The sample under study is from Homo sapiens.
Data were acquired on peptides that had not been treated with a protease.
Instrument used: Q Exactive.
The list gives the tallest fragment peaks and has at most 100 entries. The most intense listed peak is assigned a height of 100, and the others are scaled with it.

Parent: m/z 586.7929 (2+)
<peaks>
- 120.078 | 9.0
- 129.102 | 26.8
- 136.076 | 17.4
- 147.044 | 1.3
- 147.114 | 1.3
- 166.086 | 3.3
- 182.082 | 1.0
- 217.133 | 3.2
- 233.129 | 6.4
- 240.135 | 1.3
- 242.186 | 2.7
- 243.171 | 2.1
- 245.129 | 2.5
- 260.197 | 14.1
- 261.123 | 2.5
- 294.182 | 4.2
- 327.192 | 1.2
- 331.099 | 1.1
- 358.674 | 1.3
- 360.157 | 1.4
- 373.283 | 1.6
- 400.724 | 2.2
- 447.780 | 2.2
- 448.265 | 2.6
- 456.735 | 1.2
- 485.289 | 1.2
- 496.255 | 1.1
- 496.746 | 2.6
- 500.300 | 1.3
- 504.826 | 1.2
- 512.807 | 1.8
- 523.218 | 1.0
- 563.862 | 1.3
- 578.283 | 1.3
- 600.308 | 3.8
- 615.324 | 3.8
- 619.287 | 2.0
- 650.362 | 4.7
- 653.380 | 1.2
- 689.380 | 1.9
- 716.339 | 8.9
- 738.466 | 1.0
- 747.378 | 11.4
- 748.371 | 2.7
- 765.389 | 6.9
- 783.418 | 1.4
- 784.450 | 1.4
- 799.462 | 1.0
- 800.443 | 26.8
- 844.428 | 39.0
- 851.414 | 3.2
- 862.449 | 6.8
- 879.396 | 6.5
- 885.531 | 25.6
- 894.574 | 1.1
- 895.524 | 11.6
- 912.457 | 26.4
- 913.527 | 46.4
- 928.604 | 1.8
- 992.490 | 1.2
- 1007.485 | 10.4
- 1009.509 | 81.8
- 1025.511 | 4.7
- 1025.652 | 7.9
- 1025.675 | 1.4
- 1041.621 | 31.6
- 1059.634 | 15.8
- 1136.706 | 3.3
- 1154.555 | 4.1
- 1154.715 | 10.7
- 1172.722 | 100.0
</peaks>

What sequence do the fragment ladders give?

Since the precursor at m/z 586.7929 has charge 2+, its neutral mass is 1171.571 Da.

y series, C-terminal end first, starting from the mass of water plus a proton (19.018):
y1 166.086: +147.068 = F
y2 294.182: +128.096 = K
y(n) 650.362: +356.180 = residues not identified by this step
y(n) 765.389: +115.027 = D
y(n) 912.457: +147.068 = F
y(n) 1009.509: +97.052 = P
Subtracting the last y ion from MH+: 163.07 = Y

The b series goes from the N-terminus, and its starting value is a proton (1.007):
b2 261.123: +260.116 = a gap that could be L/I + M(+15.99), or P + Y
b4 523.218: +262.095 = a gap that could be D + F, or M + M
b(n) 879.396: +356.178 = residues not identified by this step
b(n) 1007.485: +128.089 = K
MH+ less water exceeds the last b ion by 147.08, corresponding to F

Result: YPFD[356.178 Da]KF, incomplete where a mass is shown.

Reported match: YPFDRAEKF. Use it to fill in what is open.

RAE weighs 356.181, for the gap of 356.178.
Whole peptide: calculated 1171.566 Da, measured 1171.571.

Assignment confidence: secure, 99%
Peak assignments: Imm-F = 120.08 | Imm-Y = 136.08 | y1 = 166.09 | a2 = 233.13 | b2 = 261.12 | y2 = 294.18 | PFD internal = 360.16 | y7(2+) = 456.74 | y8-H2O(2+) = 496.26 | y8-NH3(2+) = 496.75 | b4 = 523.22 | y5 = 650.36 | PFDRAE internal = 716.34 | y6-H2O = 747.38 | y6 = 765.39 | b7 = 879.40 | y7 = 912.46 | y8-NH3 = 992.49 | b8 = 1007.49 | y8 = 1009.51
Probably co-isolated: FPVRDGKIKL, charge 2, m/z 586.86; its peaks: b2 = 245.13 | y2 = 260.20 | y3 = 373.28 | b4 = 500.30 | b5 = 615.32 | b7 = 800.44 | b8 = 913.53 | y9 = 1025.65 | b9 = 1041.62